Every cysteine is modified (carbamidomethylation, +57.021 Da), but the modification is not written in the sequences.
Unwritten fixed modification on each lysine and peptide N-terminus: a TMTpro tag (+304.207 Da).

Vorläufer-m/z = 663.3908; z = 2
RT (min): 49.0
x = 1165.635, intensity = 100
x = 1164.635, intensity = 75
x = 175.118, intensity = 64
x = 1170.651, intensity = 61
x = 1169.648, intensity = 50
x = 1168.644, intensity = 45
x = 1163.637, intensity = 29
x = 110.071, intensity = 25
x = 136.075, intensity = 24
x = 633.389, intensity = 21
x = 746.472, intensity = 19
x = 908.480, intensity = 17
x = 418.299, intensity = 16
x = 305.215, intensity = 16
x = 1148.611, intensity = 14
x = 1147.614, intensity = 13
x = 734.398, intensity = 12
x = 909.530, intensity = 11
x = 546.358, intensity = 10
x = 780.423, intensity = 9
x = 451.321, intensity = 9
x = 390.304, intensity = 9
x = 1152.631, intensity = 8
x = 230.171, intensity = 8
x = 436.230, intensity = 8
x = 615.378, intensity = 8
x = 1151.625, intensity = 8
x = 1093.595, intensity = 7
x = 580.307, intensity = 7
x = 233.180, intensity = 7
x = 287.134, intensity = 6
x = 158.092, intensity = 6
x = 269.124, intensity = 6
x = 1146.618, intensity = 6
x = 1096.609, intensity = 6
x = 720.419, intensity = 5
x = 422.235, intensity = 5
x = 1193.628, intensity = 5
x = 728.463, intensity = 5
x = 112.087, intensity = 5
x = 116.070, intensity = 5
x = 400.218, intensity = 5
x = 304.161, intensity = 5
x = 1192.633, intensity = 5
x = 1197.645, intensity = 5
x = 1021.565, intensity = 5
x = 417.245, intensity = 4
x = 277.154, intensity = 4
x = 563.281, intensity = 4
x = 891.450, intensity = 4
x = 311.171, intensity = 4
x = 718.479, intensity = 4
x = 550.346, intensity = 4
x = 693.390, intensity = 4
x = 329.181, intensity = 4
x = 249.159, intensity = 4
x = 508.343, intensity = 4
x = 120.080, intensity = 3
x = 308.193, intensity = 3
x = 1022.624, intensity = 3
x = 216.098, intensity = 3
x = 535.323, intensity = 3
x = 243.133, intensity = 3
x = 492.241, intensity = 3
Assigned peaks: y1 (175.118), y2 (304.161), y3 (417.245), y4 (580.307), y5 (693.390), y6 (780.423), y7 (908.480), b1 (418.299), b2 (546.358), b3 (633.389), b4 (746.472), b5 (909.530), b6 (1022.624), y1-NH3 (158.092), y2-NH3 (287.134), y3-NH3 (400.218), y4-NH3 (563.281), y7-NH3 (891.450), b3-H2O (615.378), b4-H2O (728.463), a1 (390.304), a4 (718.479), internal-QSI-H2O (311.171), internal-QSI (329.181), internal-QSIY (492.241), imm R-NH3 (112.087), imm Y (136.075), cleaved tag (305.215)
Sequence: IQSIYLER
Estimated confidence: 0.99
Other contenders: none
Molecular formula: C54[13C]7H101N13[15N]2O17
Error: -0.4 ppm
Matched intensity: 35%
Protein's organism: Homo sapiens
Residues whose order the peaks leave open: none

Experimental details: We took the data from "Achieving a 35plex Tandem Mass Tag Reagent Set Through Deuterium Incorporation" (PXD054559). The sample was prepared from Homo sapiens. Experimental condition: material: cells. Enzyme used for proteolysis: trypsin. Fragmented by HCD.